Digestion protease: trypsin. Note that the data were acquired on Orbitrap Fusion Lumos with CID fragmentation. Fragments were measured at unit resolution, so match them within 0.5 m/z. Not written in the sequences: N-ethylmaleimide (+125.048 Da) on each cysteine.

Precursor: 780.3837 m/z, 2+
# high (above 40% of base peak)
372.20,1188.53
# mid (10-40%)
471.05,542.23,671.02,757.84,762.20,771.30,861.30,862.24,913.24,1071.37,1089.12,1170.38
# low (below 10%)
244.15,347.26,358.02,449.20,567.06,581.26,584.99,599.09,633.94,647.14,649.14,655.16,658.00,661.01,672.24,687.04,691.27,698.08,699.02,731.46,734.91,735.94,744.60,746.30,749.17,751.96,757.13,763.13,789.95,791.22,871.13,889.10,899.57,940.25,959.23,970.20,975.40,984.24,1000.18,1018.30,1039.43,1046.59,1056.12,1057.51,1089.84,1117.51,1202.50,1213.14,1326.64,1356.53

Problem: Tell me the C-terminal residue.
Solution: Lysine [K].

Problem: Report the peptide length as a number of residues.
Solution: Residues: 15.

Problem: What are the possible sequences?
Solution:
* EDLMSAELEAVPAGK - 99%

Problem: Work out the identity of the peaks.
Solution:
372.20  y4+
542.23  y6+
671.02  y7+
913.24  y9+
984.24  y10+
1071.37  y11+
1202.50  y12+
358.02  b3+
647.14  b6+
889.10  b8+
1018.30  b9+
1089.12  b10+
1188.53  b11+
1356.53  b13+
871.13  b8-H2O+
1000.18  b9-H2O+
1170.38  b11-H2O+
861.30  a8+
471.05  y5+ or b4-H2O+
771.30  prec-H2O++